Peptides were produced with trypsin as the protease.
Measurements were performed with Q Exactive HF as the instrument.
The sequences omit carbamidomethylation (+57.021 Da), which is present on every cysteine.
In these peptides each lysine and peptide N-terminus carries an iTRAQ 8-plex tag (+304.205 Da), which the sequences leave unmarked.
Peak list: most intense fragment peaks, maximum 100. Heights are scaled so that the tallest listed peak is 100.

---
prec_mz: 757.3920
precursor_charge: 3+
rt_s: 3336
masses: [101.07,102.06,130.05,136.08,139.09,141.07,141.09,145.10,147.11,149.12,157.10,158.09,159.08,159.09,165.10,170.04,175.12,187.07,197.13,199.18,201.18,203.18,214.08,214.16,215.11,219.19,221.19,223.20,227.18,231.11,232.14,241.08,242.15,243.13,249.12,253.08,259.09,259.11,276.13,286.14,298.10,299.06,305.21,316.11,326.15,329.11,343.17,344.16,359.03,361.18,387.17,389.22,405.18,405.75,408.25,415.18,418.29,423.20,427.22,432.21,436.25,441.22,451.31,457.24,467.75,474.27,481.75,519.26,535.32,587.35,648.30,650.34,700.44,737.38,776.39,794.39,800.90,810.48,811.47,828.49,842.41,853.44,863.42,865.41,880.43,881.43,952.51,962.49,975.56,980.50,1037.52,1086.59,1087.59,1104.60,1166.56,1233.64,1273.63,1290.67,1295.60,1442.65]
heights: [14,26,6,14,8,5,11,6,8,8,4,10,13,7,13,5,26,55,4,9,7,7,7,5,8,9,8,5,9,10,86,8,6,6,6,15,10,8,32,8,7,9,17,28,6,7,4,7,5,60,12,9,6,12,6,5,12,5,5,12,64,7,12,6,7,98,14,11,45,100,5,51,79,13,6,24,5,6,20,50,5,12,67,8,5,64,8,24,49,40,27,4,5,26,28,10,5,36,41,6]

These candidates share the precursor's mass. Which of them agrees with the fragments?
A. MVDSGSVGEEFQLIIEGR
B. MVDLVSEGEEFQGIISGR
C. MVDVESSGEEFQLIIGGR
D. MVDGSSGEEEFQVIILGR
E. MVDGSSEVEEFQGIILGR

Select A (MVDSGSVGEEFQLIIEGR). Matched b and y ions stand at 22 for A, 5 for B, 5 for C, 7 for D and 7 for E.

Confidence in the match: high
Peak assignments: 587.35 is y5; 474.27 is y4; 232.14 is y2; 700.44 is y6; 863.42 is b6-18; 881.43 is b6; 436.25 is b1; 361.18 is y3; 187.07 is internal GE; 650.34 is b3; 828.49 is y7; 975.56 is y8; 535.32 is b2; 1295.60 is b10; 980.50 is b7; 1290.67 is y11; 276.13 is internal FQ; 316.11 is internal GEE; 1166.56 is b9; 1037.52 is b8; 175.12 is y1; 1104.60 is y9; 102.06 is E immonium; 794.39 is b5; 962.49 is b7-18; 811.47 is y7-17; 101.07 is Q immonium; 159.08 is internal GE-28; 737.38 is b4; 387.17 is internal EFQ-18; 405.75 is y7-18^2; 853.44 is a6; 259.09 is internal EE; 1233.64 is y10; 158.09 is y1-17; 199.18 is internal LI-28; 227.18 is internal LI; 952.51 is a7; 241.08 is internal EE-18; 286.14 is internal VGE; 215.11 is y2-17; 298.10 is internal GEE-18; 344.16 is y3-17; 405.18 is internal EFQ; 1442.65 is b11; 243.13 is internal IE; 242.15 is internal QL; 810.48 is y7-18; 408.25 is a1; 776.39 is b5-18; 457.24 is y4-17; 214.16 is internal QL-28; 1087.59 is y9-17; 1273.63 is y11-17; 415.18 is internal VGEE; 343.17 is y3-18; 1086.59 is y9-18; 157.10 is internal VG